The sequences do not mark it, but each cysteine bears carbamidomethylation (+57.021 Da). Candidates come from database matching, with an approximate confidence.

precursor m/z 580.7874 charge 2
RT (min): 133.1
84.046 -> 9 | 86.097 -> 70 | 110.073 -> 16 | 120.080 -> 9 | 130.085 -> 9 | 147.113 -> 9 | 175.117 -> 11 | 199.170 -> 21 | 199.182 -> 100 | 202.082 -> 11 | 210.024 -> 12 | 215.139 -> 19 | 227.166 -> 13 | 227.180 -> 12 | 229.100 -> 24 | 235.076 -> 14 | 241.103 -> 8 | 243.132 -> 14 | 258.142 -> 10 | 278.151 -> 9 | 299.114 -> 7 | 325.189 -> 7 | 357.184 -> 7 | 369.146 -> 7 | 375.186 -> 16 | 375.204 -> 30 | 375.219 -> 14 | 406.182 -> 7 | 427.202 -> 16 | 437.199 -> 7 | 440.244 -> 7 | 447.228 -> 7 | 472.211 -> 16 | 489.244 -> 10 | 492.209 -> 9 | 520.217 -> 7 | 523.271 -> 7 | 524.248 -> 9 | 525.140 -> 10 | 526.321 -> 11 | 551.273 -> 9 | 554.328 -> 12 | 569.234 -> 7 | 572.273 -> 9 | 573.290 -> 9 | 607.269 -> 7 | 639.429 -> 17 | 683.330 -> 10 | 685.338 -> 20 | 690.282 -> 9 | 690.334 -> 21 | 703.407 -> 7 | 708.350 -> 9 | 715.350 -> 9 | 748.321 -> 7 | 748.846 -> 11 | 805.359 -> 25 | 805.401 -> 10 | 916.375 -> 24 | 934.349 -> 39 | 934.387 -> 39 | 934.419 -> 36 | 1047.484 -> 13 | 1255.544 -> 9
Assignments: {"y1": 147.113, "y2": 278.151, "y3": 375.204, "y4": 489.244, "y6": 690.334, "y7": 805.359, "y8": 934.387, "y9": 1047.484, "y9++": 524.248, "b2": 227.180, "y1-NH3": 130.085, "y4-NH3": 472.211, "y8-H2O": 916.375, "a2": 199.182, "precursor-NH3++": 572.273, "int SN": 202.082, "int IE-CO": 215.139, "int PM": 229.100, "int IE": 243.132, "immonium E-H2O": 84.046, "immonium L/I": 86.097}
Suggested sequence: LIEDSNNPMK, 0.99
Mods: none; Formula: C48H81N13O18S; Precursor error: +5.1 ppm; Matched intensity: 49%; Bonds covered: 8 of 9; Species: Xenopus laevis

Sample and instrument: This one is from Xenopus laevis. NanoLC-MS/MS with miniaturized spray columns on Orbitrap Fusion Lumos, TripleTOF 5600 or Q Exactive. The proteins underwent trypsin digestion.